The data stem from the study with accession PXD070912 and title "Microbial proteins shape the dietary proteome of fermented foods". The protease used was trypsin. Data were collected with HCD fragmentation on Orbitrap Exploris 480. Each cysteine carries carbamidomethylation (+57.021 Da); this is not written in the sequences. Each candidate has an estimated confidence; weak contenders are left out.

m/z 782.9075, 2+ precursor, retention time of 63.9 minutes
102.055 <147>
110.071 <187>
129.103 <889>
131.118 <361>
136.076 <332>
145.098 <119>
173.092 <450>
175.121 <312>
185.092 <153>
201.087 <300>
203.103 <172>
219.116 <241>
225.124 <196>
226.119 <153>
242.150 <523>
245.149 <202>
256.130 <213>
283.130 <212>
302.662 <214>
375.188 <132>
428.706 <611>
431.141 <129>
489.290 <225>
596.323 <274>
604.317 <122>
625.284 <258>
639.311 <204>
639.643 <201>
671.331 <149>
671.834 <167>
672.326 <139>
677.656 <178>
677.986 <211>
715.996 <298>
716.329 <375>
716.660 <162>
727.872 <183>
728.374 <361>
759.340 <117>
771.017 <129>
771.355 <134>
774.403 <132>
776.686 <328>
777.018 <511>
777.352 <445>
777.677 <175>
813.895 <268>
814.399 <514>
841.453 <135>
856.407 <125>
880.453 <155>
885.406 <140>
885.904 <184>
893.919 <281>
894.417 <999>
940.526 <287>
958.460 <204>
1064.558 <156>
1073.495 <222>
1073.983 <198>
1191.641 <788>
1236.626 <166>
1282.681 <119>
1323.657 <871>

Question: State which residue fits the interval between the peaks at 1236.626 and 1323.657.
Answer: Peak-to-peak difference 87.031; matches serine (S), residue mass 87.032.

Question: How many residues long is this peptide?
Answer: Its length is 15 residues.

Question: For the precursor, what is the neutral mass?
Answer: The neutral mass is 1563.800 Da, from (m/z − 1.00728) × 2.

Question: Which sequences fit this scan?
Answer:
* LQSGDALRVPSGTTY (99%)

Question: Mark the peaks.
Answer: {"immonium Y": 136.08, "b2-NH3": 225.12, "b2": 242.15, "y2": 283.13, "y6": 625.28, "b8": 841.45, "y8": 880.45, "b9": 940.53, "y12": 1236.63, "b13": 1282.68, "y13": 1323.66}

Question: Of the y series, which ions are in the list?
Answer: y2, y6, y8, y12 and y13.

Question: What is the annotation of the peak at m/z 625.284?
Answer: The peak at m/z 625.284 is y6: the last 6 residues (PSGTTY), charge 1+.

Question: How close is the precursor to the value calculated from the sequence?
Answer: Error +7.1 ppm vs. calculated m/z 782.9019.